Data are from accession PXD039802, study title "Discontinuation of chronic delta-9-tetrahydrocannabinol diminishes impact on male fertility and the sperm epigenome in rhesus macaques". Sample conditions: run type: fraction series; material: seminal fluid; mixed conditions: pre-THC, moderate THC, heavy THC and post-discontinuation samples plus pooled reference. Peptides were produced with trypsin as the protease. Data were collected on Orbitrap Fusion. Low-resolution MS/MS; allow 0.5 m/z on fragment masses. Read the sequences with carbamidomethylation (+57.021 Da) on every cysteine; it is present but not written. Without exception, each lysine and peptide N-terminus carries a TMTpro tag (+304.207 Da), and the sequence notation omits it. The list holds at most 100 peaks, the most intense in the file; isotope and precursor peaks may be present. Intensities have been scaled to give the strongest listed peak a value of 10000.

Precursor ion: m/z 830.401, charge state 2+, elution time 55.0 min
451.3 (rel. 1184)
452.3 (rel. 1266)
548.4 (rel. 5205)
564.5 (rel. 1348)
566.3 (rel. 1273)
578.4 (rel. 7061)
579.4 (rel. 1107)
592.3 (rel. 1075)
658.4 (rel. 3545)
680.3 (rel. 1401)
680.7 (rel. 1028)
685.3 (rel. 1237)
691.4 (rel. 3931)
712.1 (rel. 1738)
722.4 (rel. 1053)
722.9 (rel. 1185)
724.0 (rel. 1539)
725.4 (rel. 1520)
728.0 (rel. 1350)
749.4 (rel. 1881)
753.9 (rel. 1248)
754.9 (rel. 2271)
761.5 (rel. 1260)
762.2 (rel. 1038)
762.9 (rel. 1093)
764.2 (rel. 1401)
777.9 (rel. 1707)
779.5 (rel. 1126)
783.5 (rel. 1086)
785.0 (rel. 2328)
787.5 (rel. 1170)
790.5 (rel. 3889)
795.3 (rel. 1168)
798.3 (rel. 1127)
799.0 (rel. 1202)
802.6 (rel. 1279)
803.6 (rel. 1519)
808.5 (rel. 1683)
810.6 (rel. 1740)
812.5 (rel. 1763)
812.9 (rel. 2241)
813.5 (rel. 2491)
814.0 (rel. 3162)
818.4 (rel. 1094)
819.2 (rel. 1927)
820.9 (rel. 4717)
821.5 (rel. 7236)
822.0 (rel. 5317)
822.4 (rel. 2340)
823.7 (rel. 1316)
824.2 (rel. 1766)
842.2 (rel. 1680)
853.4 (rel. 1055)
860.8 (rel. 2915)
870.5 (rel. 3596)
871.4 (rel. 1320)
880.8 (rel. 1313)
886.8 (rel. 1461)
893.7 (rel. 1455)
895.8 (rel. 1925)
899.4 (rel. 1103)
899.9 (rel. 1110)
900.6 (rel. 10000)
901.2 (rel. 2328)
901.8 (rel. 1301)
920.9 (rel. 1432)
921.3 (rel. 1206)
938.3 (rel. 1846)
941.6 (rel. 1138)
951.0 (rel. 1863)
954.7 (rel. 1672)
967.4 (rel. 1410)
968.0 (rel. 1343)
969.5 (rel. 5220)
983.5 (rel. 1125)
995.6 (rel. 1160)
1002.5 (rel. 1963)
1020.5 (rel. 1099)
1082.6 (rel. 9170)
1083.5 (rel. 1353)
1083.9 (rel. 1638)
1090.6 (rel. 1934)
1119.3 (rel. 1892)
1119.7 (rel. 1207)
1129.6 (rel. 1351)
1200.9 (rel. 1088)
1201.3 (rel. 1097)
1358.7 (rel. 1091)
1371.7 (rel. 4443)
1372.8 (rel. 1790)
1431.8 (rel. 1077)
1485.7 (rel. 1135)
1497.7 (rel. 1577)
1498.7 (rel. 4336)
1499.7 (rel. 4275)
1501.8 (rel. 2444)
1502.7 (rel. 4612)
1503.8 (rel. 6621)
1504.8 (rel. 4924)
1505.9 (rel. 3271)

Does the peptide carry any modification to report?
None.

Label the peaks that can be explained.
y8: 1082.6
p-H2O 2+: 821.5
b3: 578.4
b6: 969.5
b9: 1371.7
y5: 691.4
y6: 790.5
b5: 870.5
b9 13C: 1372.8
y8 13C: 1083.5
b7: 1129.6
b5 13C: 871.4
b10: 1485.7
b3 13C: 579.4

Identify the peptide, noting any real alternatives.
GTDYEVCIENR (confidence 99%)